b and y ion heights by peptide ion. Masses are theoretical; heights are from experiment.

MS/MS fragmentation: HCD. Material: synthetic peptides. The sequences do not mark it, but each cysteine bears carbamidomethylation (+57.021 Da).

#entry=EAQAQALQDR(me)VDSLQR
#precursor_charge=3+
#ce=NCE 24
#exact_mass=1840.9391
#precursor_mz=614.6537
# MZ	intensity [%]	assignment
201.087	4	b2
329.146	7	b3
400.183	4	b4
444.257	3	y7(2+)
501.770	9	y8(2+)
503.294	4	y4
528.241	2	b5
563.286	2	b10(2+)
565.799	27	y9(2+)
599.278	1	b6
618.321	4	y5
622.341	45	y10(2+)
657.860	100	y11(2+)
717.389	1	y6
721.889	75	y12(2+)
757.408	93	y13(2+)
821.437	24	y14(2+)
856.956	1	y15(2+)

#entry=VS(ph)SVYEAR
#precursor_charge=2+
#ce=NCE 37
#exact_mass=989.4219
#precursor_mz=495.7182
# MZ	intensity [%]	assignment
175.119	42	y1
246.156	74	y2
267.074	6	b2
375.199	23	y3
538.262	100	y4
637.330	26	y5
724.362	32	y6
891.361	3	y7

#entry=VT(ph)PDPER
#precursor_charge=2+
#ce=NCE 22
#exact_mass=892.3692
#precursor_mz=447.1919
# MZ	intensity [%]	assignment
175.119	3	y1
281.090	57	b2
307.151	23	y5(2+)
397.658	4	y6(2+)
401.214	24	y3
493.169	4	b4
516.241	2	y4
613.294	100	y5
794.308	5	y6